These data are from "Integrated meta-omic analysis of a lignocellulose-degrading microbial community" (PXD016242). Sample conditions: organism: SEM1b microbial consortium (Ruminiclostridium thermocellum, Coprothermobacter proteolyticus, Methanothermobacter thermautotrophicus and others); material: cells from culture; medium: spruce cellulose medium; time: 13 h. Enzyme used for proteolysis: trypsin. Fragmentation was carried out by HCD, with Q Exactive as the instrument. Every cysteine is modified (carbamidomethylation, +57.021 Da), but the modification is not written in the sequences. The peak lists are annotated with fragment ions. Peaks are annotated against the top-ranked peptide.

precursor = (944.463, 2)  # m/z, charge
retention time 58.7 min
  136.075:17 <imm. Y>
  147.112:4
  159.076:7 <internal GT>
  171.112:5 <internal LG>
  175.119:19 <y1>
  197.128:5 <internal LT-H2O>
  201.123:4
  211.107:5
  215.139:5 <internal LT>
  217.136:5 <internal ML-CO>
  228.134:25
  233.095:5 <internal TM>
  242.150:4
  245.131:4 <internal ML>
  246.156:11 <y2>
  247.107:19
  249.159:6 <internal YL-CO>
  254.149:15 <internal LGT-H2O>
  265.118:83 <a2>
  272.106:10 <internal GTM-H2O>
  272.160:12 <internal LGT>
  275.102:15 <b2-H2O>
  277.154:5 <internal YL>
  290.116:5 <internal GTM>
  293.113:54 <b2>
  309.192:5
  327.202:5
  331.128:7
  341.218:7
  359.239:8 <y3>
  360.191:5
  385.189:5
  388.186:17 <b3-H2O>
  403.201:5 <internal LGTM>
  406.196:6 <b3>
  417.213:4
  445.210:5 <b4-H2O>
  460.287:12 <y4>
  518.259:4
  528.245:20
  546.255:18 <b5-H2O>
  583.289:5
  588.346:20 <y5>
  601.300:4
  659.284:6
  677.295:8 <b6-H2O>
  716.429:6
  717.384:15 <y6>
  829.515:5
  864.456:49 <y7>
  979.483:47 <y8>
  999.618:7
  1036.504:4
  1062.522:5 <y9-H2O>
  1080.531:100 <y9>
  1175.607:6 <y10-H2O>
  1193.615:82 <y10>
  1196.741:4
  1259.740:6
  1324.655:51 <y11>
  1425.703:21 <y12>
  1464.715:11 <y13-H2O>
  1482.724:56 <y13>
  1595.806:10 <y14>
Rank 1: EYLGTMLTDFEQTLAR
Posterior probability: 99%
Also possible: -
PTMs: none; Formula: C83H130N20O28S; Theoretical neutral mass: 1886.9084 Da; Share of listed intensity explained: 83%; From protein: Dipeptide transport system permease protein DppC (COPRO5265_0638, B5Y896); Position in protein: 100-115; Neutral mass: 1886.911 Da; Order not shown by the fragments: E1-Y2
Likely interfering peptide: VQLSTVLM(+15.99)GIISQQLIK [z=2] - 147.112 y1, 228.134 b2, 341.218 b3, 716.429 y6, 829.515 y7, 999.618 y9, 1259.740 y11